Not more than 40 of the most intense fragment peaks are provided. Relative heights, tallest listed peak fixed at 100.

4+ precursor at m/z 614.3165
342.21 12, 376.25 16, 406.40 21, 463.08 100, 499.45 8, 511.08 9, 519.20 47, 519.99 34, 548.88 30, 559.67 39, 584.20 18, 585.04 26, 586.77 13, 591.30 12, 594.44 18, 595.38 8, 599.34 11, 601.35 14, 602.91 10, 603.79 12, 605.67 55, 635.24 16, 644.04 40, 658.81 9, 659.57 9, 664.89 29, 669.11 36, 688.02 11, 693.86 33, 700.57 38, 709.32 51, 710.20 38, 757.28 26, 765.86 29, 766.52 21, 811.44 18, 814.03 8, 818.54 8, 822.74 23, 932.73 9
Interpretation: [+229.1629]-AAPDVQLLMNDSQNDQSK[+229.1629] + a sodium ion in place of a proton (+21.982 Da) (site open) 90%
Protein's organism: Escherichia coli
Fragment matches: y1 376.25 | y2 463.08 | y3 591.30 | y8++ 586.77 | y9++ 644.04 | y10++ 709.32 | y11++ 765.86 | y12++ 822.74 | b4 584.20 | b6 811.44 | b9++ 585.04 | b15++ 932.73

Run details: Organism(s): Escherichia coli. Sample details: strain: DH5-alpha; material: cell lysate digest; medium: LB broth. Enzyme used for proteolysis: trypsin. Instrument = Orbitrap Fusion; fragmentation = CID. Fragment masses are of low resolution, good to about 0.5 m/z.